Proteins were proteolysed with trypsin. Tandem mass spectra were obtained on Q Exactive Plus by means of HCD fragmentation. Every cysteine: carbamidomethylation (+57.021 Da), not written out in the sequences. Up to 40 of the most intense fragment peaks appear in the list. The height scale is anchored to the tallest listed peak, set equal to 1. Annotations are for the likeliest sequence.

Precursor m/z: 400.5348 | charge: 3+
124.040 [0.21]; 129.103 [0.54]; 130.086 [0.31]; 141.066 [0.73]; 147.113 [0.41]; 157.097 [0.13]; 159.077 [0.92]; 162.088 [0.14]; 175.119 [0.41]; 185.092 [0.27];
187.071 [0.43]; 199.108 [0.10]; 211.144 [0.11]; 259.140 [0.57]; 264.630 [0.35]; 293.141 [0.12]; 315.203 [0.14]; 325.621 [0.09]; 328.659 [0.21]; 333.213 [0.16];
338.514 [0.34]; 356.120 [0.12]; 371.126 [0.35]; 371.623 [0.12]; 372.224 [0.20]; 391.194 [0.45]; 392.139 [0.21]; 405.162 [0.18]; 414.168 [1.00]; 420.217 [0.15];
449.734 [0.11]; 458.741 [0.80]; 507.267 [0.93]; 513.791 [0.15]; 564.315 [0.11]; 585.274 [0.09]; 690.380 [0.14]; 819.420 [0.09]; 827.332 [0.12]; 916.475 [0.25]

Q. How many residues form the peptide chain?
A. The peptide has 12 residues.

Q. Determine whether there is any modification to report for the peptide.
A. No modification to report.

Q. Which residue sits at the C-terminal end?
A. Lysine, K.

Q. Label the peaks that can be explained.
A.
129.10  y1-H2O
130.09  y1-NH3
147.11  y1
159.08  a2
187.07  b2
315.20  y3-H2O
333.21  y3
338.51  y10^3
449.73  y9-H2O^2
458.74  y9^2
507.27  y10^2
690.38  y7
819.42  y8
916.48  y9

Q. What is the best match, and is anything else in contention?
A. GEPPEGKGDSVK 99%